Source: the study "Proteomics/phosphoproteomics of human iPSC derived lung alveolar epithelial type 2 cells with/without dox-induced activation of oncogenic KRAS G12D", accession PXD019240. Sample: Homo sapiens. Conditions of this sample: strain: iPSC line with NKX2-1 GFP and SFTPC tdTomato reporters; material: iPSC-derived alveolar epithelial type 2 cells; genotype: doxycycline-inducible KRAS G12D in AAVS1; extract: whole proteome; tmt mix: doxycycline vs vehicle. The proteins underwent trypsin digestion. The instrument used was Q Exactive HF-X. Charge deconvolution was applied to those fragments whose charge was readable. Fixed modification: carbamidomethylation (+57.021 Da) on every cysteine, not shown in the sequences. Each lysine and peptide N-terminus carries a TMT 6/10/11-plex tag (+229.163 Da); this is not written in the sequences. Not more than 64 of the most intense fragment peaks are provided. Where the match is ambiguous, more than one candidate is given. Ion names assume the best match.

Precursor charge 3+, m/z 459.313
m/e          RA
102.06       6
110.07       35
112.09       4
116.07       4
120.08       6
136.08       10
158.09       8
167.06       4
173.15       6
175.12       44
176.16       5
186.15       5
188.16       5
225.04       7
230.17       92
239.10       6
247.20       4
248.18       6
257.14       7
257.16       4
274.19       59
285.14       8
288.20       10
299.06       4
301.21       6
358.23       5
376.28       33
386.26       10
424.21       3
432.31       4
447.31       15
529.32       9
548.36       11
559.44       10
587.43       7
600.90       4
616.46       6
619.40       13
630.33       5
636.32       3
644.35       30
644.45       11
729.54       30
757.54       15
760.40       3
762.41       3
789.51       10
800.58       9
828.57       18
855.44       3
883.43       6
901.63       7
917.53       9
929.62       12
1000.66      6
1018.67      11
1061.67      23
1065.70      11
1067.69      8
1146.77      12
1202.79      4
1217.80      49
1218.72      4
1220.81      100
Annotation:
376.28 → y(1) +K
447.31 → y(2) +A
548.36 → y(3) +T
619.40 → y(4) +A
789.51 → y(6) +GL
587.43 → b(1) +K
644.45 → b(2) +G
757.54 → b(3) +L
828.57 → b(4) +A
929.62 → b(5) +T
1000.66 → b(6) +A
358.23 → y(5)-NH3^2
559.44 → a(1)
616.46 → a(2)
729.54 → a(3)
800.58 → a(4)
901.63 → a(5)
230.17 → cleaved tag
Call: KGLATAK
Probability: 99%
Modifications: only the fixed ones
Chemical formula: C54[13C]12H117N12[15N]3O15
Monoisotopic mass: 1374.9167 Da
Share of listed intensity explained: 35%
Bonds covered: 6 of 6
Source protein: Histone lysine demethylase PHF8 (PHF8, Q9UPP1)
Location: 1037-1043
Organism: Homo sapiens
Order not shown by the fragments: none